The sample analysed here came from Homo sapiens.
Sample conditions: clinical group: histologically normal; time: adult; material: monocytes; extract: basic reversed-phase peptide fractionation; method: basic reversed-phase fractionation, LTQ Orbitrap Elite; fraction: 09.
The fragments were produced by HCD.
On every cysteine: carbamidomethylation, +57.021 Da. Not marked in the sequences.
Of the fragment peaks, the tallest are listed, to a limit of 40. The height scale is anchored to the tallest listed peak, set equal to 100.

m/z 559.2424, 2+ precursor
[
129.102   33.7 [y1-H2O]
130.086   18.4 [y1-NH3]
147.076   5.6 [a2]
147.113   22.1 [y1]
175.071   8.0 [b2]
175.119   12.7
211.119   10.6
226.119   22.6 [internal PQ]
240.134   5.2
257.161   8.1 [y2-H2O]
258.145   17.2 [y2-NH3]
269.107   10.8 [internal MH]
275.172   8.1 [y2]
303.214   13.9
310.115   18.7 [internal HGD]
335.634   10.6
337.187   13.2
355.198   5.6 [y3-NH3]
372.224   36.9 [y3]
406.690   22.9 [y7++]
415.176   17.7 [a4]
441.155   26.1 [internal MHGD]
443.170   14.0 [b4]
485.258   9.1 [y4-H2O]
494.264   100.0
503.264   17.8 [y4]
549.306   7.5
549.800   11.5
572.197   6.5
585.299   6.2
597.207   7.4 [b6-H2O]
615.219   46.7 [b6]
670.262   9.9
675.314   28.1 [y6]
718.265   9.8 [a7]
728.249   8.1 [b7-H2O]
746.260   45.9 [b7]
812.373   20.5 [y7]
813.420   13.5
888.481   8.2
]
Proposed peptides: {"SSMHGDMPQK": "99%"}
Modifications: none | Monoisotopic mass: 1116.4692 Da | Matched intensity: 68% | Organism: Homo sapiens | Measured neutral mass: 1116.470 Da | Residues whose order the peaks leave open: G5-D6